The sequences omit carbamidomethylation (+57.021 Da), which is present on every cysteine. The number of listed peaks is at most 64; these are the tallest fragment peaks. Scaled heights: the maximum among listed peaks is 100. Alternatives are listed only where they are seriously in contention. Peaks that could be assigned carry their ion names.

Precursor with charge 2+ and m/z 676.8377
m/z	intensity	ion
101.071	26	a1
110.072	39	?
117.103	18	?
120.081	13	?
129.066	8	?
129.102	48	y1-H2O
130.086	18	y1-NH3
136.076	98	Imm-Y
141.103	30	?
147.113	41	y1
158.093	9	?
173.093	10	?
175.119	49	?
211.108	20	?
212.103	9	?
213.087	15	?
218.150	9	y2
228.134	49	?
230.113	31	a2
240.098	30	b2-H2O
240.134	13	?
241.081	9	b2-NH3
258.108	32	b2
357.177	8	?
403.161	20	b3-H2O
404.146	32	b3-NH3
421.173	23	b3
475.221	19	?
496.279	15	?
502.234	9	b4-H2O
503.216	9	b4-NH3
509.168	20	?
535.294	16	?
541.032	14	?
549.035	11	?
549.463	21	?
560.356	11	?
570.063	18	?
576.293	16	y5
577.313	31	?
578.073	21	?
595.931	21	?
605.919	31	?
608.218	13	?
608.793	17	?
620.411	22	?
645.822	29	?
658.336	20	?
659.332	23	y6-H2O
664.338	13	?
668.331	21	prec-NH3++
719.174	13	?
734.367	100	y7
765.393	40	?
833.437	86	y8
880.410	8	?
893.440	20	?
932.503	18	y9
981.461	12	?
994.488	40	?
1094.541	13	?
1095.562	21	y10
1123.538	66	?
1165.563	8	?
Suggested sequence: QEYVVGTETQAK - 0.99
PTMs: none | Molecular formula: C58H93N15O22 | Theoretical neutral mass: 1351.6620 Da | Error: -0.8 ppm | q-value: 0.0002 | From protein: Ubiquitin-activating enzyme E1, putative (Tb08.26A17.680, Q57XC5) | Position in protein: 14-25 | Organism: Trypanosoma brucei

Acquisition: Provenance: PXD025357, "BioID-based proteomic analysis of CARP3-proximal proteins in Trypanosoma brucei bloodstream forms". Taxon: Trypanosoma brucei. Experimental condition: material: cells; time: bloodstream form. Proteins were proteolysed with trypsin. The spectra were recorded on Q Exactive. The peak lists were processed by MaxQuant, which moves fragments of known charge to their 1+ m/z.